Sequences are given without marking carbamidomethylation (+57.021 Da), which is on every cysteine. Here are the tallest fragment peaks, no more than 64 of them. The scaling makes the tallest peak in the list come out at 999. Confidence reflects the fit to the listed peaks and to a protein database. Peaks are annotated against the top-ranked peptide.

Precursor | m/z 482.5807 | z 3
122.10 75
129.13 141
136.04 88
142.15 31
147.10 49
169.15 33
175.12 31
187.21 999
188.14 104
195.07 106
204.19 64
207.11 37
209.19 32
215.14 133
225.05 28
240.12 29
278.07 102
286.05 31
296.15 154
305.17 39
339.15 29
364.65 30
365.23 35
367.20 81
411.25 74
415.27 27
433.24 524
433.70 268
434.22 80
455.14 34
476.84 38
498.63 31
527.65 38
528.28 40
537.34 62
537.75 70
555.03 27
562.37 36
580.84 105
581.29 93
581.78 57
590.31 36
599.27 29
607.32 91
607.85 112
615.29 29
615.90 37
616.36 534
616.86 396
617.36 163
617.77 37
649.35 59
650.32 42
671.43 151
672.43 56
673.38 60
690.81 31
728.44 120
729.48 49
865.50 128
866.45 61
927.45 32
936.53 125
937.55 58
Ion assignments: 129.13 [y1-H2O]; 147.10 [y1]; 187.21 [a2]; 204.19 [y2]; 215.14 [b2]; 286.05 [b3]; 305.17 [y3]; 433.24 [y4]; 433.70 [y8 2+ or b9-H2O 2+]; 537.34 [y10 2+]; 580.84 [y11 2+]; 581.29 [b6]; 607.32 [y12-H2O 2+]; 616.36 [y12 2+]; 649.35 [y6]; 865.50 [y8]; 936.53 [y9]; 937.55 [y9 isotope]
Match: TIASHASESEKTGK
Chance of being right: 99%
Calculated monoisotopic mass: 1444.7158 Da | Error: +3.1 ppm | Share of listed intensity explained: 54% | Cleavages seen: 10 of 13 | Protein match: Elongation factor 1-alpha (tuf, A9A3J8) | Organism: Nitrosopumilus maritimus | Measured neutral mass: 1444.720 Da | Order not shown by the fragments: T1-I2, S7-E8, S9-E10

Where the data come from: Species: Nitrosopumilus maritimus SCM1. Experimental condition: strain: SCM1; material: whole cells; medium: trace metal clean medium with 1 mM ammonia. Digestion of the proteins employed trypsin. Acquired on Orbitrap Fusion. MS2 resolution: low (0.5 m/z tolerance).